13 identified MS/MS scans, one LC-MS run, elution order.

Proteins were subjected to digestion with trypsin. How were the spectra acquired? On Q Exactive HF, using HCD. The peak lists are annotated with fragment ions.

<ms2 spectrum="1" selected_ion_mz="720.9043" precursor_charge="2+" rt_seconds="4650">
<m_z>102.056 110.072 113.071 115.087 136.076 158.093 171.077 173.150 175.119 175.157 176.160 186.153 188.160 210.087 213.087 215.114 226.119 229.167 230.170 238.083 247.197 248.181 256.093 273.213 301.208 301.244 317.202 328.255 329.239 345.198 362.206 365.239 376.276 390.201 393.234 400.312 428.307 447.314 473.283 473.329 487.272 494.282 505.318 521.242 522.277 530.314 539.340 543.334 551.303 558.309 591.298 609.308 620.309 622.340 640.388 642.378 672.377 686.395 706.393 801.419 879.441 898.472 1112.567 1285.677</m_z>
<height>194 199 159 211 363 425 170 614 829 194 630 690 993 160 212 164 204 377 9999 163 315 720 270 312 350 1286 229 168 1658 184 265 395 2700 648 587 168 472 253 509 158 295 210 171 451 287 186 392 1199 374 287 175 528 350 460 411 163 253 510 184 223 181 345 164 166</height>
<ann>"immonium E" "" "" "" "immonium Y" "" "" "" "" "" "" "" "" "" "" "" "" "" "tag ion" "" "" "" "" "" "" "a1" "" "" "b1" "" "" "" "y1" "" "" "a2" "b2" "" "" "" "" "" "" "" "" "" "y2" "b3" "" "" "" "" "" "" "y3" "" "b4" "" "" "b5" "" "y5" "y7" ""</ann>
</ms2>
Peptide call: (tmt)-VVDEETYK(tmt) (firm, 99%)
Mods: a TMT 6/10/11-plex tag on the N-terminus and a TMT 6/10/11-plex tag on K8 | Backbone bonds with an ion: 7 of 7

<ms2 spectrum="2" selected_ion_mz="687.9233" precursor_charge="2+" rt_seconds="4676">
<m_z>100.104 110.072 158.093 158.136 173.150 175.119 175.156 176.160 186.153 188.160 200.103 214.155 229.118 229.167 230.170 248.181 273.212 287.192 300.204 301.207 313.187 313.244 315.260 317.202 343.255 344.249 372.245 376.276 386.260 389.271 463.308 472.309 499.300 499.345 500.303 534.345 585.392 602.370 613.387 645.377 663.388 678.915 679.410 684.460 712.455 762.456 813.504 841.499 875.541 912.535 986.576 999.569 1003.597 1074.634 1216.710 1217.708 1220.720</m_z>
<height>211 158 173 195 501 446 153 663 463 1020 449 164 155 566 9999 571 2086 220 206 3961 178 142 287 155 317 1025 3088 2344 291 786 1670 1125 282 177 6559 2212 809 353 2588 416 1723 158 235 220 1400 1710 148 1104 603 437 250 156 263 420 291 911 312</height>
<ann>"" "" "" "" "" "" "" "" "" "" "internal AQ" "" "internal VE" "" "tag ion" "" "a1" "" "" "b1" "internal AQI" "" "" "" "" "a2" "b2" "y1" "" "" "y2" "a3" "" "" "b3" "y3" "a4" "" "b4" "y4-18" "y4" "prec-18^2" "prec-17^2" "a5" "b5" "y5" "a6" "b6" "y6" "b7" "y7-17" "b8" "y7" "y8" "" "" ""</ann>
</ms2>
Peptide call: (tmt)-AAQIVEASK(tmt) (firm, 99%)
Mods: a TMT 6/10/11-plex tag on the N-terminus and a TMT 6/10/11-plex tag on K9 | Backbone bonds with an ion: 8 of 8

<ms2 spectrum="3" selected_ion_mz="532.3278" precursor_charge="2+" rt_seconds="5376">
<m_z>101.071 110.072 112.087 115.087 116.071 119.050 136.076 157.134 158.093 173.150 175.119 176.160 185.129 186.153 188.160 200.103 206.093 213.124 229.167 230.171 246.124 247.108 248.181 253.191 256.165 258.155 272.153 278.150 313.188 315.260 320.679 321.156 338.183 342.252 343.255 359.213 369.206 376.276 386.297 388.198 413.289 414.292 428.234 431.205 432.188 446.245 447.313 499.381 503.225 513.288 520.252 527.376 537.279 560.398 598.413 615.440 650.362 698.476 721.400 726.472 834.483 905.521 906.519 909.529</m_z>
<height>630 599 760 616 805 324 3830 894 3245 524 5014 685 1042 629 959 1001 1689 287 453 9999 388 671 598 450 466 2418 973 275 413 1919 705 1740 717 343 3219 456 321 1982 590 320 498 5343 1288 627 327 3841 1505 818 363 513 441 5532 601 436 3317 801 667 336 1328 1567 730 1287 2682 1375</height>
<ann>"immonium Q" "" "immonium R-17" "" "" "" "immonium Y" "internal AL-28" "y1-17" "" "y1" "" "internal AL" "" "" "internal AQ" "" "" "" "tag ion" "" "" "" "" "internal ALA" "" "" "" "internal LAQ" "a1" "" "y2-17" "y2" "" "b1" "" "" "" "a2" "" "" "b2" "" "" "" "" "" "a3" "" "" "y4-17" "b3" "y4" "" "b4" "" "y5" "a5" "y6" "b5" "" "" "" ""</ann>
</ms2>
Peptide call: (tmt)-LALAQYR (firm, 99%)
Mods: a TMT 6/10/11-plex tag on the N-terminus | Backbone bonds with an ion: 6 of 6

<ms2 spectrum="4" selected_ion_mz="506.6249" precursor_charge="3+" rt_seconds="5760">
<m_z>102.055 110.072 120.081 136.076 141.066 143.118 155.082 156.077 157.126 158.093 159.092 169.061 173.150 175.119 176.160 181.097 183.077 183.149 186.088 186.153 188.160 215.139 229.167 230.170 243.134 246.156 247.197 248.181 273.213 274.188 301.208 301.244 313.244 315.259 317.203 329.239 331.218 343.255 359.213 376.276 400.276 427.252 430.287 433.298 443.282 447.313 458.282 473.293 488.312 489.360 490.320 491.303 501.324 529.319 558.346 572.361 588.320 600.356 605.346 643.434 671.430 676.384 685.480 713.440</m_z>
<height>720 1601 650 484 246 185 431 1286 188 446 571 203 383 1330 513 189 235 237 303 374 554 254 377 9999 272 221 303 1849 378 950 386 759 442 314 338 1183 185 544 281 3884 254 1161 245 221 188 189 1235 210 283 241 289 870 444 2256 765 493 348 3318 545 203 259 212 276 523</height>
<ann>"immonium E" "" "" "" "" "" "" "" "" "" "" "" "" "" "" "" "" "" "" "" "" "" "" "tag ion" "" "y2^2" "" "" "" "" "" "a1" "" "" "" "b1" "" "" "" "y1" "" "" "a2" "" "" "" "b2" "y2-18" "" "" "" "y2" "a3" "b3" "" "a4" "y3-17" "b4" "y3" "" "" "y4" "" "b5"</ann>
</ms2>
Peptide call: (tmt)-VEAALEANDK(tmt) (firm, 99%)
Mods: a TMT 6/10/11-plex tag on the N-terminus and a TMT 6/10/11-plex tag on K10 | Backbone bonds with an ion: 9 of 9

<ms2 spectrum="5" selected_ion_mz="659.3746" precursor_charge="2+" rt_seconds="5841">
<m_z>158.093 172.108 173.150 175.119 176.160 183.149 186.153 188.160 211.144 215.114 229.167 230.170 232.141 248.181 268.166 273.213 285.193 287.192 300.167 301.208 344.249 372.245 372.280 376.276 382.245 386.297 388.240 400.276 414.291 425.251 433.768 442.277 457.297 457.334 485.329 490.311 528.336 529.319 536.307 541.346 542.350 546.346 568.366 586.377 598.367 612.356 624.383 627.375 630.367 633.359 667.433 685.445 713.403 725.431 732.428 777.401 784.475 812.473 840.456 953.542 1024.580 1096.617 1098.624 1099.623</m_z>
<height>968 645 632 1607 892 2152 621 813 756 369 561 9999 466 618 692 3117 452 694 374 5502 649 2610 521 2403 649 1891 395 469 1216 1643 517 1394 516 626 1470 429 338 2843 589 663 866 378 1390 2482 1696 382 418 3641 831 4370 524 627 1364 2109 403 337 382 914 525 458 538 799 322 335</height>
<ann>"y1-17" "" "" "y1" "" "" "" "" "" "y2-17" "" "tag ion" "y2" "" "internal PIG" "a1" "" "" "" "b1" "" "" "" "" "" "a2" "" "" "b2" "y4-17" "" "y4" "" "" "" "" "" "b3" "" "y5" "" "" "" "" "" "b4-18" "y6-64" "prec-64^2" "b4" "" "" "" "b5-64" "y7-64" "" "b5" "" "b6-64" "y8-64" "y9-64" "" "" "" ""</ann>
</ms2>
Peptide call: (tmt)-AIDTM(ox)VPIGR (firm, 99%)
Mods: a TMT 6/10/11-plex tag on the N-terminus and oxidation on M5 | Backbone bonds with an ion: 8 of 9
Probably mixed in: (tmt)-AALTVPC(cam)K(tmt), 2+, precursor 659.40. Ions: 372.245 [b2] | 376.276 [y1] | 485.329 [b3] | 536.307 [y2] | 586.377 [b4] | 633.359 [y3] | 685.445 [b5] | 732.428 [y4]

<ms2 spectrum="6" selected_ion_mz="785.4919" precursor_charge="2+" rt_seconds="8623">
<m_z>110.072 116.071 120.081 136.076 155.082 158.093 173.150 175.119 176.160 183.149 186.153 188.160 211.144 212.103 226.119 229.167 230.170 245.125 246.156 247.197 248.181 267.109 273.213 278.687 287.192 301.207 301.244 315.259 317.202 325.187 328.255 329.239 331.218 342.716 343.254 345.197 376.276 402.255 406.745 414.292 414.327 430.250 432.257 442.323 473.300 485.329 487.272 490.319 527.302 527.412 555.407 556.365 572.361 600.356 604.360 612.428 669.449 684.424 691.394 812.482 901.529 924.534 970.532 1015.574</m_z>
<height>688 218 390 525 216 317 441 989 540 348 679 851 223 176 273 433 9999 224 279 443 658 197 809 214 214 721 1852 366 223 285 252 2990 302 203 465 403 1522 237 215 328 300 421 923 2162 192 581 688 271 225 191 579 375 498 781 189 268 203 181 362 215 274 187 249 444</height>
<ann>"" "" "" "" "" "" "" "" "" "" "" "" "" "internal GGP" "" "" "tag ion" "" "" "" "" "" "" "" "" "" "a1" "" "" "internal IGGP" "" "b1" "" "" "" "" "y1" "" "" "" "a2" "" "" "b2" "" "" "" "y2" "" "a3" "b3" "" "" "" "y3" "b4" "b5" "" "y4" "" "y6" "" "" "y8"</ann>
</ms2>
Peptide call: (tmt)-VLIGGPLSNNK(tmt) (firm, 99%)
Mods: a TMT 6/10/11-plex tag on the N-terminus and a TMT 6/10/11-plex tag on K11 | Backbone bonds with an ion: 9 of 10

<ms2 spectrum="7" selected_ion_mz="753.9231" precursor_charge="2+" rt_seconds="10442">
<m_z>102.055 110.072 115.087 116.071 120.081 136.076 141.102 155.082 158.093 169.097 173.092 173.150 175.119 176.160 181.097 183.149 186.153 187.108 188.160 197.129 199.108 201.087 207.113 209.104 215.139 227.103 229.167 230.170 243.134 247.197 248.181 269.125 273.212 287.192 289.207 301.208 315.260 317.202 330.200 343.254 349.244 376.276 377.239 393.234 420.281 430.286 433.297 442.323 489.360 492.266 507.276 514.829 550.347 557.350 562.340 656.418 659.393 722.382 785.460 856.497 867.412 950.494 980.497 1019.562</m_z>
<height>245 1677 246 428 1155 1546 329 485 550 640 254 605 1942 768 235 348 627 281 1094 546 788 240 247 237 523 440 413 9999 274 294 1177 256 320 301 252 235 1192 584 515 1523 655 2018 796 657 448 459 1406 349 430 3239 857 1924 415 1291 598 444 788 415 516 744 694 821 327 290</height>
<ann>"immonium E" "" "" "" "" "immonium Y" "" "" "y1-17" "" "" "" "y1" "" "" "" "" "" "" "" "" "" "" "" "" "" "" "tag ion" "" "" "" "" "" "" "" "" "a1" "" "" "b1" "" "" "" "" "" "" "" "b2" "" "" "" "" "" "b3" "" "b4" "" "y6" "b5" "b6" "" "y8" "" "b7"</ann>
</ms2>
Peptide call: (tmt)-IVDVEAYALER (firm, 99%)
Mods: a TMT 6/10/11-plex tag on the N-terminus | Backbone bonds with an ion: 8 of 10

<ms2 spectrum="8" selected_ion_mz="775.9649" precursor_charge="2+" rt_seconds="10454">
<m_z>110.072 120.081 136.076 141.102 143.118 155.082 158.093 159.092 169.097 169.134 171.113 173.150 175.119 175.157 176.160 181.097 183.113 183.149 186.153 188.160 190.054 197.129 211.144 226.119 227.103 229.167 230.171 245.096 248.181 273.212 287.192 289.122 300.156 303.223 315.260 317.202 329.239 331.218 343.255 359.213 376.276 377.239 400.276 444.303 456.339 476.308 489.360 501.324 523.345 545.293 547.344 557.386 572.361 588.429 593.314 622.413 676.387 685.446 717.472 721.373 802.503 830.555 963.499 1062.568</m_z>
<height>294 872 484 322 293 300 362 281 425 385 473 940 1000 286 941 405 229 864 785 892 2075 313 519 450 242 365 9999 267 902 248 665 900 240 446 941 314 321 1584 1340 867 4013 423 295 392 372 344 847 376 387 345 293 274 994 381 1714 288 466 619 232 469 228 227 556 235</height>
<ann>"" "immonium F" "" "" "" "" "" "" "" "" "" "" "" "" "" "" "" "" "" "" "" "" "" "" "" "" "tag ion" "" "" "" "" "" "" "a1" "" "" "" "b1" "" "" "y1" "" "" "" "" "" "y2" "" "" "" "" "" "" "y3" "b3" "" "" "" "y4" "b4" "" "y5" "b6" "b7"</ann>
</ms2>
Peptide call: (tmt)-TFDQLEVLK(tmt) (firm, 99%)
Mods: a TMT 6/10/11-plex tag on the N-terminus and a TMT 6/10/11-plex tag on K9 | Backbone bonds with an ion: 7 of 8

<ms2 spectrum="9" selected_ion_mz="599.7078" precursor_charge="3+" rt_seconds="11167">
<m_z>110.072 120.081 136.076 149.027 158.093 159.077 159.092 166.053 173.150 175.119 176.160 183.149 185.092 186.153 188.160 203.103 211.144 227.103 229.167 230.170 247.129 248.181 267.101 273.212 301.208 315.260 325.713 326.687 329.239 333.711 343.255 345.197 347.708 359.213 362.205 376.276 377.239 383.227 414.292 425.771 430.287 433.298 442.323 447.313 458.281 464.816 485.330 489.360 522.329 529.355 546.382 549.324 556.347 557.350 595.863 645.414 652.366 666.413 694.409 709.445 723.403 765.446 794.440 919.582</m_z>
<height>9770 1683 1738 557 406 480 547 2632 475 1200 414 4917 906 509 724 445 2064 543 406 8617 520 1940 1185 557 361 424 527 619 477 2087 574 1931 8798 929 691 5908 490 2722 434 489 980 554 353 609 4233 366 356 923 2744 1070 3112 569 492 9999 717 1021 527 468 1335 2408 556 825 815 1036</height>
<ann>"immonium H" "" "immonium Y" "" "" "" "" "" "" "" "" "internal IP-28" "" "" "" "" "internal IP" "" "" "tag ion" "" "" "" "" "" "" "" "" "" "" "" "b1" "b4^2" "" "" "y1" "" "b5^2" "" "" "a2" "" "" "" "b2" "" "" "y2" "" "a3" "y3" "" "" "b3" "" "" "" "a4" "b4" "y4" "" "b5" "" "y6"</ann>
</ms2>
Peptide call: (tmt)-DLVHAIPLYGIK(tmt) (firm, 99%)
Mods: a TMT 6/10/11-plex tag on the N-terminus and a TMT 6/10/11-plex tag on K12 | Backbone bonds with an ion: 10 of 11

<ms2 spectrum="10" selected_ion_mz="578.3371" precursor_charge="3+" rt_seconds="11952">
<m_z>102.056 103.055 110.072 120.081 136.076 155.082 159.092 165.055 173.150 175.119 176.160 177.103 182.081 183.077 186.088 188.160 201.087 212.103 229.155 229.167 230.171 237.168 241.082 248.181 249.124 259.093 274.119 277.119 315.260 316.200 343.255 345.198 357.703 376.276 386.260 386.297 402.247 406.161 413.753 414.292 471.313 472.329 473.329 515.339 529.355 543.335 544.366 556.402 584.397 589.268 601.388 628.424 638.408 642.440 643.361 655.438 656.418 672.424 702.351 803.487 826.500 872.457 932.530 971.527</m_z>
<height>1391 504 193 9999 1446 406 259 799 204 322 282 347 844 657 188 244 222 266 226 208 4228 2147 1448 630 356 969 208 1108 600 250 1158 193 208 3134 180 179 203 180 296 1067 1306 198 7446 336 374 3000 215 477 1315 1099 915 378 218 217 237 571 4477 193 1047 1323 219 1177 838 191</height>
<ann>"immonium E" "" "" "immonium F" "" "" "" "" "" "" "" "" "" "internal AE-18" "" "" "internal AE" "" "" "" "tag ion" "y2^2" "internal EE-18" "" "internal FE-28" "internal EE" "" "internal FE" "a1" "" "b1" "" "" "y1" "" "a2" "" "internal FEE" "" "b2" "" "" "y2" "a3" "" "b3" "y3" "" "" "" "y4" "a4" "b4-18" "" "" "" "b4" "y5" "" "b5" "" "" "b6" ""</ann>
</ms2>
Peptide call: (tmt)-LAELFEEAGAPK(tmt) (firm, 99%)
Mods: a TMT 6/10/11-plex tag on the N-terminus and a TMT 6/10/11-plex tag on K12 | Backbone bonds with an ion: 11 of 11

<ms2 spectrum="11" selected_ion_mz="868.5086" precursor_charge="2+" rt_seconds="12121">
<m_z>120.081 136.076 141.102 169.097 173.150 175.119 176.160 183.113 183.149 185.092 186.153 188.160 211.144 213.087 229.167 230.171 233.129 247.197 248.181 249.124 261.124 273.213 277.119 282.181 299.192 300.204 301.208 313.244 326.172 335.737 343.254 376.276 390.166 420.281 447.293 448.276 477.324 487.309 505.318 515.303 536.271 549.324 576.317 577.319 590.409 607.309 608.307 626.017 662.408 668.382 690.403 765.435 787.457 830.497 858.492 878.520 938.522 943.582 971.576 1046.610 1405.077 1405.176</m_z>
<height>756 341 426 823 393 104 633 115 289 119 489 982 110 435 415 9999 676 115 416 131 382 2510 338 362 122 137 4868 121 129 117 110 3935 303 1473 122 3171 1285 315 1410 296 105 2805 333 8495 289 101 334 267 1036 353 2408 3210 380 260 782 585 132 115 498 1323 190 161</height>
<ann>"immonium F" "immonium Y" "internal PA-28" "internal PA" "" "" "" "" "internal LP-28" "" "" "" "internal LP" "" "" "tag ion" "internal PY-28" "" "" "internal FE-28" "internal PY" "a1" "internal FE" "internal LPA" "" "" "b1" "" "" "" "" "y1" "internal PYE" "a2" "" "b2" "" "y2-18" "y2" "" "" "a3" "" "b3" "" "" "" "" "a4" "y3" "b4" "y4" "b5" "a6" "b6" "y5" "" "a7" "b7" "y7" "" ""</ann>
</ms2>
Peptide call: (tmt)-AFELPALPYEK(tmt) (firm, 99%)
Mods: a TMT 6/10/11-plex tag on the N-terminus and a TMT 6/10/11-plex tag on K11 | Backbone bonds with an ion: 10 of 10

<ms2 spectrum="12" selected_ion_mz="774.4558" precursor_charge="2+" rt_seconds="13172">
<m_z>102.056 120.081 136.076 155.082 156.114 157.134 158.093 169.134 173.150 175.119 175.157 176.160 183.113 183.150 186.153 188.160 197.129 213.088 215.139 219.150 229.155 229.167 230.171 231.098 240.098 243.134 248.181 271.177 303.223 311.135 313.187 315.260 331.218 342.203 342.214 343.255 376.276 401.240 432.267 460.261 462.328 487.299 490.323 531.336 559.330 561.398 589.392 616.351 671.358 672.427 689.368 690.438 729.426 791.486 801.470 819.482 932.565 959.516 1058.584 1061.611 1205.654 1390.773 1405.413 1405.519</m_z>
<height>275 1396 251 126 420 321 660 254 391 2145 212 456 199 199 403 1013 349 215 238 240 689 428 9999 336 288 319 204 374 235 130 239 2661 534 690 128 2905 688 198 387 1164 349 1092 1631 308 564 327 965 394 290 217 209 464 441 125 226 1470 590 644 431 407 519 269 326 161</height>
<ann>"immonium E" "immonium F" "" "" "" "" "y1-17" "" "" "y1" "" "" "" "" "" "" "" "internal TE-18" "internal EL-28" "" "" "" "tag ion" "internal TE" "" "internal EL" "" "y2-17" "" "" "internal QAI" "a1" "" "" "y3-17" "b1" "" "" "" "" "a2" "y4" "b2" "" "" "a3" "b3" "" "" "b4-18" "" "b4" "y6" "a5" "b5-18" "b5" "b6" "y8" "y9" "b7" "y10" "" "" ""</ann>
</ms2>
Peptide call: (tmt)-IFVTELEQAIR (firm, 99%)
Mods: a TMT 6/10/11-plex tag on the N-terminus | Backbone bonds with an ion: 8 of 10

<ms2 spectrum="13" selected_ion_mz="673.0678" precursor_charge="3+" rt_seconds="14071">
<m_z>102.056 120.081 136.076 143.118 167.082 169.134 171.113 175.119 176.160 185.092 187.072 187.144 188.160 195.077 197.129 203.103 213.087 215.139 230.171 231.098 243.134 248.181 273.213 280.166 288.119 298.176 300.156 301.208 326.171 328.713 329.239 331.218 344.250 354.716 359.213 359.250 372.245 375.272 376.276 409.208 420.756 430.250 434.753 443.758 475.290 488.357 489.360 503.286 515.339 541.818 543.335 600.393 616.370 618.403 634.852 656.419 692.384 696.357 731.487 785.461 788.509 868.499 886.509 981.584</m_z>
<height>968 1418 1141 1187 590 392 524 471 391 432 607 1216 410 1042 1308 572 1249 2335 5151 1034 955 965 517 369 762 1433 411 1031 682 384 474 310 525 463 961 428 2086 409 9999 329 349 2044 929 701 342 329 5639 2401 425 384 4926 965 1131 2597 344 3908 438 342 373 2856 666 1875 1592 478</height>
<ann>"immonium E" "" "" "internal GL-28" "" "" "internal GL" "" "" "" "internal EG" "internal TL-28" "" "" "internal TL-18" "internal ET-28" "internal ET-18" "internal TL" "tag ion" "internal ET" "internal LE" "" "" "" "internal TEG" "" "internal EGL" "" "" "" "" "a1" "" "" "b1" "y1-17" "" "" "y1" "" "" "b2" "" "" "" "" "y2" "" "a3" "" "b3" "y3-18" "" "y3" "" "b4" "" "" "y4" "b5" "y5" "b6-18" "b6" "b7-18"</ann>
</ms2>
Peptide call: (tmt)-EALLETLTEGLEIK(tmt) (firm, 99%)
Mods: a TMT 6/10/11-plex tag on the N-terminus and a TMT 6/10/11-plex tag on K14 | Backbone bonds with an ion: 11 of 13